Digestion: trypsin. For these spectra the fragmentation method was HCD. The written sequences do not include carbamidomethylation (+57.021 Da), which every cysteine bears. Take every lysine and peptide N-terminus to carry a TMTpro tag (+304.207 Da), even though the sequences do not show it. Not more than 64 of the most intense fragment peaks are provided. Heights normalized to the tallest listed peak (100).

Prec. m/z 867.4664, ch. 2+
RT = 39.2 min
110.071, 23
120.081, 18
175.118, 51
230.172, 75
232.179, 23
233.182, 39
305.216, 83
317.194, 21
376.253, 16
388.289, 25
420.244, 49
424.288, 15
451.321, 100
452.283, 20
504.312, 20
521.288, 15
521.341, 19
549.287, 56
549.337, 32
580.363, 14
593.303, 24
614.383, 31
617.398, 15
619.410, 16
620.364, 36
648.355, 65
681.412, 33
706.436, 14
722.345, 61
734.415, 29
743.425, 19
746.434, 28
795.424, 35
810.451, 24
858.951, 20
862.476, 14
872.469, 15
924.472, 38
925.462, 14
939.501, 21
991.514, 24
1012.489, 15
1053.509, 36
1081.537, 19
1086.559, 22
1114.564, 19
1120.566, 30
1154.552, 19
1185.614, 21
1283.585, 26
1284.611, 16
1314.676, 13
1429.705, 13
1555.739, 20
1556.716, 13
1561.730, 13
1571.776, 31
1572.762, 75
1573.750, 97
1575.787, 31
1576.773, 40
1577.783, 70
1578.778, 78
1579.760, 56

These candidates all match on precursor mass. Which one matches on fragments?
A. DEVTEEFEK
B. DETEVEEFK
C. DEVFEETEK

Result: C, DEVFEETEK. Count the b and y ions that match: 10 for A, 6 for B and 16 for C.

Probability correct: 90%
Assigned peaks:
120.081 → imm(F)
305.216 → intact tag
420.244 → b1
451.321 → y1
521.288 → a2
549.287 → b2
580.363 → y2
620.364 → a3
648.355 → b3
681.412 → y3
795.424 → b4
810.451 → y4
858.951 → prec-NH3^2
924.472 → b5
939.501 → y5
1053.509 → b6
1086.559 → y6
1154.552 → b7
1185.614 → y7
1283.585 → b8
1314.676 → y8